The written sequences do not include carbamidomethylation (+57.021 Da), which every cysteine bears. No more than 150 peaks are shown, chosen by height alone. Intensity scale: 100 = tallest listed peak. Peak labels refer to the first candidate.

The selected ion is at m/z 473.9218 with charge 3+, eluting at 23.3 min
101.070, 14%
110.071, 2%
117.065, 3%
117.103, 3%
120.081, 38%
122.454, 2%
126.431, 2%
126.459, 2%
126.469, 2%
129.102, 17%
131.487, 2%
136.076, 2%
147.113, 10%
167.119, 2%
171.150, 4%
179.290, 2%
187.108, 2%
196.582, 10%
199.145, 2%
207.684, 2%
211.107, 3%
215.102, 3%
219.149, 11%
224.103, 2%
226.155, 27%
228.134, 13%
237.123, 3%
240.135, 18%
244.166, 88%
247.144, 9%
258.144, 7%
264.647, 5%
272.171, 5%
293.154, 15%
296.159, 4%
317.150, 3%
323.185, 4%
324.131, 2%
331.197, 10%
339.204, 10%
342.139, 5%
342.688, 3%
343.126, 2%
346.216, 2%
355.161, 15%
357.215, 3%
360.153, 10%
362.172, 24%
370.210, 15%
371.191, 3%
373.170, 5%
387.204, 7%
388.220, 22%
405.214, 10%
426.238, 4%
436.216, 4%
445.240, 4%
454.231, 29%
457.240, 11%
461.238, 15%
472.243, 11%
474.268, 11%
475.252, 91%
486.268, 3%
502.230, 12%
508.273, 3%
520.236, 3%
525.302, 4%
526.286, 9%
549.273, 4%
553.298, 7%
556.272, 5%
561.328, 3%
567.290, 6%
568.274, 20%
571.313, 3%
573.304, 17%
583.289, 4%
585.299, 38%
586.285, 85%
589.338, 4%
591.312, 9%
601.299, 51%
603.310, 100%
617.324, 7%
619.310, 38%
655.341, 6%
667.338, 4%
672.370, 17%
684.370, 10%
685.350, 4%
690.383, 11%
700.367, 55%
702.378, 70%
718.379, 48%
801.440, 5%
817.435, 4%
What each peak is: 603.310 is y6; 244.166 is y2; 586.285 is y6-NH3; 702.378 is y7; 700.367 is b6-H2O; 601.299 is b5-H2O; 718.379 is b6; 120.081 is imm. F; 585.299 is y6-H2O; 619.310 is b5; 454.231 is b4-H2O; 226.155 is y2-H2O; 362.172 is int. DVF; 388.220 is y4; 240.135 is b2-H2O; 573.304 is y11-NH3++; 129.102 is y1-H2O; 293.154 is y6-H2O++; 370.210 is y4-H2O; 355.161 is b3-H2O; 461.238 is int. DVFV; 101.070 is imm. Q; 228.134 is int. VQ; 472.243 is b4; 457.240 is y5-H2O; 474.268 is int. FVVQ; 690.383 is a6; 219.149 is int. VF-CO; 331.197 is y3; 147.113 is y1; 360.153 is int. QSGS; 684.370 is y7-H2O; 591.312 is a5; 247.144 is int. VF; 258.144 is b2; 801.440 is y8; 373.170 is b3; 817.435 is b7; 685.350 is y7-NH3; 171.150 is int. VV-CO; 215.102 is int. DV; 371.191 is y4-NH3; 342.688 is y7-H2O++; 187.108 is int. DV-CO; 199.145 is int. VV
Peptide: EKDVFVVQSGSPK, probability 99%
Modified residues: none
Molecular formula: C63H102N16O21
Theoretical neutral mass: 1418.7405 Da
Precursor error: +2.1 ppm
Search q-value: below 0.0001
Protein: Ribose-phosphate pyrophosphokinase 1 (SMACR_01739, A0A8S9A267)
Observed mass: 1418.744 Da
Residues whose order the peaks leave open: E1-K2, Q8-S9

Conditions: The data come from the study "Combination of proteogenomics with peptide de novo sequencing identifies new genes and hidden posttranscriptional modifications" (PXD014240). Sample species: Sordaria macrospora. Conditions of this sample: strain: R19027 (wild type); genotype: wild type; genome: PRJNA391581; material: mycelium; time: 7 days; medium: BMM liquid medium; method: trypsin digestion, pH 8. Peptides were generated by digestion with trypsin.